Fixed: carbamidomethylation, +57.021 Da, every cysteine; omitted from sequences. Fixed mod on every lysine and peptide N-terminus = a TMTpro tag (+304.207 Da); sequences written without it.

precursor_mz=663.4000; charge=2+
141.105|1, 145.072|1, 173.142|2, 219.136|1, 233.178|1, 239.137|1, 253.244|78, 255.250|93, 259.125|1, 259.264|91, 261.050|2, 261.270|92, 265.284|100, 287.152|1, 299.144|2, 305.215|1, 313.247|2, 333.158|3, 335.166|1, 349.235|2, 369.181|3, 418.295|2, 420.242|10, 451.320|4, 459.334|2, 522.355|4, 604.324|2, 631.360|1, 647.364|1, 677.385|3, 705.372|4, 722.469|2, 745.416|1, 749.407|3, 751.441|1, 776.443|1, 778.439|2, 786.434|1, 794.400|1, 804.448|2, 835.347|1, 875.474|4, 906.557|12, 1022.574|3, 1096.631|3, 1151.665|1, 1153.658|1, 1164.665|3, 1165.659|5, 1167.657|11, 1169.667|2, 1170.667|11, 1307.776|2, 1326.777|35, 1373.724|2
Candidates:
1) DPSTVAK | 90%
Mods: only the fixed ones
Molecular formula: C46[13C]14H102N10[15N]4O18
Theoretical neutral mass: 1324.7848 Da
Precursor error: +0.5 ppm
Intensity explained: 8%
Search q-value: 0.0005
Observed mass: 1324.785 Da
Stretches of unproven order: P2-S3
Assignments: 305.215 cleaved tag; 420.242 b1; 451.320 y1; 522.355 y2; 604.324 b3; 705.372 b4; 722.469 y4; 776.443 a5; 786.434 b5-H2O; 804.448 b5; 875.474 b6; 906.557 y6

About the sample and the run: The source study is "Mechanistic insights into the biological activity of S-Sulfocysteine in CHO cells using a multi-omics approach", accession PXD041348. organism=Cricetulus griseus. Sample details: run type: fraction series; strain: CHO-K1 GS; material: cells; extract: tryptic peptides, high pH reversed-phase fraction; fraction: fraction 2. The protease used was trypsin. Instrument of acquisition: timsTOF Pro.